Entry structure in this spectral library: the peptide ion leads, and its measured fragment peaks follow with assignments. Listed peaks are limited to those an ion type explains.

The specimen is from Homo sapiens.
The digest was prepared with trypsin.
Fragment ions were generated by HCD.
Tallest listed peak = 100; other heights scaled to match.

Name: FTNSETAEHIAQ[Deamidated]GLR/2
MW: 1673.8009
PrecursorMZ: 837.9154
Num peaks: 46
120.082 30 immonium F
158.094 5 y1-NH3
175.120 23 y1
202.084 11 int. NS
216.099 6 int. TN
221.130 21 a2
231.115 10 b2-H2O
249.126 21 b2
313.117 5 int. NSE-H2O
331.126 5 int. NSE
345.159 15 b3-H2O
345.227 43 y3
363.171 9 b3
432.186 13 b4-H2O
450.202 10 b4
474.272 17 y4
545.308 72 y5
548.794 16 y10^2
561.236 8 b5-H2O
604.312 6 y11-H2O^2
613.319 8 y11^2
647.828 5 y12-H2O^2
656.833 19 y12^2
658.393 43 y6
662.285 6 b6-H2O
704.851 15 y13-H2O^2
713.855 56 y13^2
733.319 6 b7-H2O
755.377 6 y14-H2O^2
755.870 8 y14-NH3^2
764.381 32 y14^2
795.453 83 y7
828.909 47 precursor-H2O^2
906.487 5 y8-H2O
924.497 62 y8
995.536 65 y9
1017.433 24 b9
1079.563 5 y10-NH3
1096.585 100 y10
1130.518 19 b10
1201.557 8 b11
1207.612 7 y11-H2O
1225.630 34 y11
1312.662 34 y12
1330.590 10 b12
1426.698 21 y13
Certainty: 99%

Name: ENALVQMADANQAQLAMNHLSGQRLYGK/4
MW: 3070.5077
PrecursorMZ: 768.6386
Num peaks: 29
101.072 21 immonium Q
110.072 26 immonium H
129.102 38 y1-H2O
130.087 32 y1-NH3
136.076 33 immonium Y
147.113 63 y1
226.083 51 b2-H2O
244.094 52 b2
297.121 73 b3-H2O
315.131 81 b3
410.205 64 b4-H2O
428.210 38 b4
579.824 18 y10^2
702.361 25 y12^2
737.886 58 y13^2
794.424 40 y14^2
794.925 52 y14^2 13C
849.461 17 y15-H2O^2
849.934 26 y15-NH3^2
858.454 38 y15^2
893.977 77 y16^2
894.475 100 y16^2 13C
908.503 34 y8
957.989 21 y17^2
1015.011 12 y18^2
1021.570 17 y9
1099.530 20 y20-NH3^2
1108.052 22 y20^2
1143.574 38 y21^2
Certainty: 99%

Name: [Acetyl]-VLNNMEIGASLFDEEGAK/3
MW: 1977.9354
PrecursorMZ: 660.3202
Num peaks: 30
101.071 11 int. GA-CO
102.055 28 immonium E
120.081 100 immonium F
129.066 9 int. GA
129.102 46 y1-H2O
130.086 30 y1-NH3
147.113 39 y1
198.087 12 int. GAS-H2O
201.124 25 y2-NH3
216.098 9 int. GAS
218.150 12 y2
229.093 13 int. NN
245.075 9 int. DE
263.103 10 int. FD
275.172 46 y3
386.203 16 y4-H2O
404.214 24 y4
515.248 16 y5-H2O
533.257 39 y5
597.272 10 b5-NH3
614.297 50 b5
648.284 47 y6
715.344 9 a6
726.310 21 b6-NH3
743.339 50 b6
795.352 79 y7
856.431 10 b7
908.438 22 y8
995.471 22 y9
1123.526 22 y11
Certainty: 99%